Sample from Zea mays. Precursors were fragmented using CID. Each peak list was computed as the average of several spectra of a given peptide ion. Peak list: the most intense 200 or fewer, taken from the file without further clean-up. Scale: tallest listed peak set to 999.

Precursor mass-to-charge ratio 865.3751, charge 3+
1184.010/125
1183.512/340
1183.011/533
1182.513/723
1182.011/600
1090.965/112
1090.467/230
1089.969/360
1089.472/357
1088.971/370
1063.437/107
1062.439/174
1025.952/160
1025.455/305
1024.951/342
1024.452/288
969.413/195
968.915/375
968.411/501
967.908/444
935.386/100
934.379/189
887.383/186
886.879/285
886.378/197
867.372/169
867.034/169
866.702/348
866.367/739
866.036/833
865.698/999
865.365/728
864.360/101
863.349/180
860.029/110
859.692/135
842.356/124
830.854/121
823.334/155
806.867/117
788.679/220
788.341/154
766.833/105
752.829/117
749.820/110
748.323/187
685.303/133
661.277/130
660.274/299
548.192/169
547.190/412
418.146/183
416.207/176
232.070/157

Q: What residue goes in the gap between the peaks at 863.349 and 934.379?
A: It works out to 71.030, which fits alanine (A) (residue mass 71.037).

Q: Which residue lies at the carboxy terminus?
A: K = lysine.

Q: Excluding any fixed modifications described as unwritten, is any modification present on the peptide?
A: Modified: yes (carbamidomethylation on C2, carbamidomethylation on C7 and oxidation on M18).

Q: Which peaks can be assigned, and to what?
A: y4+ 416.207, y7+ 748.323, y8+ 863.349, y9+ 934.379, y10+ 1062.439, y13++ 685.303, y14++ 749.820, y16++ 886.378, y17++ 967.908, y18++ 1024.452, y19++ 1088.971, y20++ 1182.011, y20+++ 788.341, b2+ 232.070, b3+ 418.146, b4+ 547.190, b5+ 660.274, b6+ 823.334, b12++ 766.833, b13++ 830.854, p-NH3+++ 859.692, p+++ 865.365, b4+ 13C 548.192, b5+ 13C 661.277, y20+++ 13C 788.679, p-NH3+++ 13C 860.029, y8+ 13C 864.360, p+++ 13C 865.698, p+++ 13C2 866.036, p+++ 13C3 866.367, y16++ 13C 886.879, y16++ 13C2 887.383, y9+ 13C 935.386, y17++ 13C 968.411, y17++ 13C2 968.915, y17++ 13C3 969.413, y18++ 13C 1024.951, y18++ 13C2 1025.455, y18++ 13C3 1025.952, y10+ 13C 1063.437, y19++ 13C 1089.472, y19++ 13C2 1089.969, y19++ 13C3 1090.467, y20++ 13C 1182.513, y20++ 13C2 1183.011, y20++ 13C3 1183.512

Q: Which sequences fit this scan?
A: AC(cam)WELYC(cam)LEHGIQADGQM(ox)PGDK, secure, 99%